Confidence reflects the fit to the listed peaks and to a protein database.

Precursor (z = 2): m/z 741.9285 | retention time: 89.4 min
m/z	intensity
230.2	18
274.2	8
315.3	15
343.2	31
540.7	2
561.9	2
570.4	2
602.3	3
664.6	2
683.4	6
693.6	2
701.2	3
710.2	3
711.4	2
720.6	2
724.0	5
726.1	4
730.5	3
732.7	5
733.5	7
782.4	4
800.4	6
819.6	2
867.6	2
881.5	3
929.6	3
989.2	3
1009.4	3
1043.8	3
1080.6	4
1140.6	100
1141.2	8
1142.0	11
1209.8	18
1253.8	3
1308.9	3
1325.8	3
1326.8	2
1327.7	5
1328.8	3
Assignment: (+229.16)-IPNEVVQAEVR (confident, 99%)
Calculated monoisotopic mass: 1481.8405 Da | Precursor error: +1.3 ppm | Source protein: dihydropyrimidine dehydrogenase (NADP(+)) (PAPYR_7651, A0ABQ8UI72) | Protein positions: 229-239 | Order not shown by the fragments: P2-N3, Q7-A8
Interpreted peaks: y2 at 274.2; a1 at 315.3; b1 at 343.2; y5 at 602.3; y7 at 800.4; b6 at 881.5; y8 at 929.6; b8 at 1080.6; y10 at 1140.6; b9 at 1209.8; b10 at 1308.9

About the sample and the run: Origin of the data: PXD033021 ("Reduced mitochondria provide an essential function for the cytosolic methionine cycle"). The sample was prepared from Paratrimastix pyriformis. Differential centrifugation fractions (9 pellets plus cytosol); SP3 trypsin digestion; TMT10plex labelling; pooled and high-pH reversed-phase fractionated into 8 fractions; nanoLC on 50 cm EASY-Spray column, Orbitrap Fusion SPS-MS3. Conditions of this sample: material: cells; tmt channels: differential centrifugation subcellular fractions (LOPIT). The peptides result from digestion with trypsin. Spectra from Orbitrap Fusion, fragmentation method CID. Fragment m/z values are accurate only to about 0.5.